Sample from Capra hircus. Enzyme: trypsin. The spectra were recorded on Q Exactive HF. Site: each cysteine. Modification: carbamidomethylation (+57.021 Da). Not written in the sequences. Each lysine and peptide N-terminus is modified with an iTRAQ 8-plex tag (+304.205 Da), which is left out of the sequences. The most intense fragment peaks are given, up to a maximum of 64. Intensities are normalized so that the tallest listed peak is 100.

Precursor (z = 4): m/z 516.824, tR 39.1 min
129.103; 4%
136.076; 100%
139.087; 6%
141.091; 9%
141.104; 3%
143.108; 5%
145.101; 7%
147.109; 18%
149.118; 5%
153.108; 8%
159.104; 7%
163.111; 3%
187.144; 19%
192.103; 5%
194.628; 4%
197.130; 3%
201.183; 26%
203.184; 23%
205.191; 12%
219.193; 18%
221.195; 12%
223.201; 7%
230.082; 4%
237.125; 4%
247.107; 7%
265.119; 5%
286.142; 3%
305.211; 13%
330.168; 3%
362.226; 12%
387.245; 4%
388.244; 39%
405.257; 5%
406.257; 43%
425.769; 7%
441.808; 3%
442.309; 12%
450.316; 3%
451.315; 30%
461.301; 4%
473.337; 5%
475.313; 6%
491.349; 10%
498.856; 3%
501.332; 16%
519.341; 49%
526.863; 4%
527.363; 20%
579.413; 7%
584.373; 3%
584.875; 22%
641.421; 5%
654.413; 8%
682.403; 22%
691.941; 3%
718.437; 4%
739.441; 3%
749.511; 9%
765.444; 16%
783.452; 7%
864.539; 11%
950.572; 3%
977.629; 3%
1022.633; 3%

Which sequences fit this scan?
{"TIYTIDGLKK": "99%"}

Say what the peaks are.
136.076 is Imm-Y; 519.341 is b2+; 406.257 is b1+; 451.315 is y1+; 682.403 is b3+; 584.875 is y5++; 527.363 is y4++; 501.332 is b2-H2O+; 765.444 is b4-H2O+; 305.211 is whole tag; 442.309 is y2++; 491.349 is a2+; 654.413 is a3+; 783.452 is b4+; 247.107 is internal-YT-H2O; 641.421 is y6++; 265.119 is internal-YT; 718.437 is internal-DGLK; 498.856 is y3++; 691.941 is y7++

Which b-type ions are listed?
b1, b2, b3 and b4.